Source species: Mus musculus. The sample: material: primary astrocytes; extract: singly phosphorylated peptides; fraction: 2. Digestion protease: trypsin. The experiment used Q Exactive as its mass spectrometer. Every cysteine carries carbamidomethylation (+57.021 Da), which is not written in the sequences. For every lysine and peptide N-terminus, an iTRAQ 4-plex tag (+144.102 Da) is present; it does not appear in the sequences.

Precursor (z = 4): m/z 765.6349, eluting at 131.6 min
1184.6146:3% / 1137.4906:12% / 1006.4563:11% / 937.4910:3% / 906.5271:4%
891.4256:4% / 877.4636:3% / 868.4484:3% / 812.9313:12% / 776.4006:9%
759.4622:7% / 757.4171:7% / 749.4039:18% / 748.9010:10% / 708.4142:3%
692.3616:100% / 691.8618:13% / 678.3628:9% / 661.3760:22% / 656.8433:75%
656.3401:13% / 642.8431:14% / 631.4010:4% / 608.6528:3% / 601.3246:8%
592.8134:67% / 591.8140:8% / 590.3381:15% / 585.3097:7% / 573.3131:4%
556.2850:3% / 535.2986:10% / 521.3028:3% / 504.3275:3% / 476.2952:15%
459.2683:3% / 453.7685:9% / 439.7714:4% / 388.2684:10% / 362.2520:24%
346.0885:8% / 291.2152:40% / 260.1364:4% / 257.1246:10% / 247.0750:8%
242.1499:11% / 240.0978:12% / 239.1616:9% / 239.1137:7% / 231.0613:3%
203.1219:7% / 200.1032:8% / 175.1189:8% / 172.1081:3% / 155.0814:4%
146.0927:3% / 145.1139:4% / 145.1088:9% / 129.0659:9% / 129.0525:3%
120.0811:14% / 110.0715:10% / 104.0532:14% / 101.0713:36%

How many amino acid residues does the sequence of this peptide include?
It contains 23 residues.

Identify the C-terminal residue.
Lysine, i.e. K.

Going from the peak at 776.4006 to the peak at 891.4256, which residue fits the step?
The match is aspartate (D): gap 115.0250, residue mass 115.0269.

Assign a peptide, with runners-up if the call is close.
DVKQFYDQALQQAVMDDDANNAK (0.99)

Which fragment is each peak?
  101.0713 Q immonium
  104.0532 M immonium
  120.0811 F immonium
  145.1088 tag ion
  172.1081 internal QA-CO
  200.1032 internal QA
  231.0613 internal DD
  242.1499 internal LQ
  247.0750 internal MD
  257.1246 internal QQ
  260.1364 b1
  291.2152 y1
  346.0885 internal DDD
  362.2520 y2
  453.7685 b5^2+
  459.2683 y3-NH3
  476.2952 y3
  535.2986 b6^2+
  573.3131 y4-NH3
  590.3381 y4
  592.8134 b7^2+
  631.4010 b3
  656.8433 b8^2+
  661.3760 y5
  692.3616 b9^2+
  748.9010 b10^2+
  749.4039 b10^2+ isotope
  759.4622 b4
  776.4006 y6
  812.9313 b11^2+
  868.4484 b12-NH3^2+
  891.4256 y7
  906.5271 b5
  1006.4563 y8
  1137.4906 y9
  1184.6146 b7